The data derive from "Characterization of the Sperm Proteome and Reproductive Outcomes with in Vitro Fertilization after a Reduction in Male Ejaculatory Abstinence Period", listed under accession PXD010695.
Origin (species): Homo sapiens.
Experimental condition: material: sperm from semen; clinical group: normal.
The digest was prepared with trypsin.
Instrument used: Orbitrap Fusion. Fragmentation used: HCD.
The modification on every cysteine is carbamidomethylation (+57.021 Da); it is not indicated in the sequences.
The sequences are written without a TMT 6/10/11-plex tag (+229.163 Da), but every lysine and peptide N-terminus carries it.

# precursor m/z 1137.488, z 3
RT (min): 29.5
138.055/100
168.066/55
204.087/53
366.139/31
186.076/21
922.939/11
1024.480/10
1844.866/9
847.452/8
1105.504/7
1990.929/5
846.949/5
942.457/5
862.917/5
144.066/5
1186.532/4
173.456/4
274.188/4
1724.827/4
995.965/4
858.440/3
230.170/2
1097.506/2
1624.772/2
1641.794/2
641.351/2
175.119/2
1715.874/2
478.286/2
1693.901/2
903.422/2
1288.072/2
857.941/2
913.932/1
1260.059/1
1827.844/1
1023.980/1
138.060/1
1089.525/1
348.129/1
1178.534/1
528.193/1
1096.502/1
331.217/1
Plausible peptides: {"TFYWDFYTN[Glycan:HexNAc4Hex5Fuc1]R": "good, 90%"}
Elemental formula: C145[13C]4H217N20[15N]O69 | Calculated monoisotopic mass: 3409.4222 Da | Stretches of unproven order: W4-D5, Y7-N9
Peak identities: 138.055 = HexNAc fragment oxonium; 144.066 = HexNAc fragment oxonium; 168.066 = HexNAc-2H2O oxonium; 175.119 = y(1); 186.076 = HexNAc-H2O oxonium; 204.087 = HexNAc oxonium; 230.170 = cleaved tag; 331.217 = b(1); 366.139 = HexHexNAc oxonium; 478.286 = b(2); 528.193 = Hex2HexNAc oxonium; 641.351 = b(3); 922.939 = Y1²⁺; 942.457 = b(5); 995.965 = Y1+Fuc²⁺; 1024.480 = Y2²⁺; 1089.525 = b(6); 1097.506 = Y2+Fuc²⁺; 1105.504 = Y3²⁺; 1186.532 = Y4²⁺; 1641.794 = Y0; 1844.866 = Y1; 1990.929 = Y1+Fuc